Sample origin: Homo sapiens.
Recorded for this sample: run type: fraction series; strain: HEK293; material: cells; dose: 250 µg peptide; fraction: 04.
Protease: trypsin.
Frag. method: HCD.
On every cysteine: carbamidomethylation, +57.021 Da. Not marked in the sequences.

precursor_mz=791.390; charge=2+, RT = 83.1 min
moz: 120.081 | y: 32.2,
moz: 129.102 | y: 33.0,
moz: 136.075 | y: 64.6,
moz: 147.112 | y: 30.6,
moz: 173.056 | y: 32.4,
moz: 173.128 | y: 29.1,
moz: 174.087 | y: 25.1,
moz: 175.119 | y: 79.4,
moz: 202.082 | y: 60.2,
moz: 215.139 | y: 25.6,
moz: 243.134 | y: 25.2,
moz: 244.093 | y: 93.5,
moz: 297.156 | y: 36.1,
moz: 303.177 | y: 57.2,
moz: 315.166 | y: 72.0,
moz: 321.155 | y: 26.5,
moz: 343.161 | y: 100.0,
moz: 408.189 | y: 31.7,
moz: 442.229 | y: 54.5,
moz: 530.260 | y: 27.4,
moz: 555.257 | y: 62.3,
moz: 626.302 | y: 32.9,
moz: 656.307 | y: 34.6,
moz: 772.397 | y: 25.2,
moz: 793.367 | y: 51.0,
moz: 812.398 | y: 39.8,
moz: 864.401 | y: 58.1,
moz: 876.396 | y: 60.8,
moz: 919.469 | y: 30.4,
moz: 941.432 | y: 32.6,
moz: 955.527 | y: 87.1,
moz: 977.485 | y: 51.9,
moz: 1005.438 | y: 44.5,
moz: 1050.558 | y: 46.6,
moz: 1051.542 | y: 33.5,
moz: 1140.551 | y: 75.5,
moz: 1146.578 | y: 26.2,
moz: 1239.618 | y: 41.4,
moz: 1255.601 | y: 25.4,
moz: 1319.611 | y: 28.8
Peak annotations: 136.075 -> Y immonium | 173.056 -> b1 | 175.119 -> y1 | 244.093 -> b2 | 303.177 -> y3 | 315.166 -> a3 | 343.161 -> b3 | 442.229 -> b4 | 555.257 -> y5 | 656.307 -> y6 | 793.367 -> y7 | 864.401 -> y8 | 977.485 -> y9 | 1140.551 -> y10 | 1146.578 -> b10-H2O | 1239.618 -> y11
ID: [+43.0058]-EAVVYLAHTHDGAR (99%)
Mods: carbamylation on the N-terminus | Chemical formula: C68H104N22O22 | Monoisotopic mass: 1580.7696 Da | Backbone bonds with an ion: 11 of 13 | Protein: Pumilio homolog 3 (PUM3, Q15397)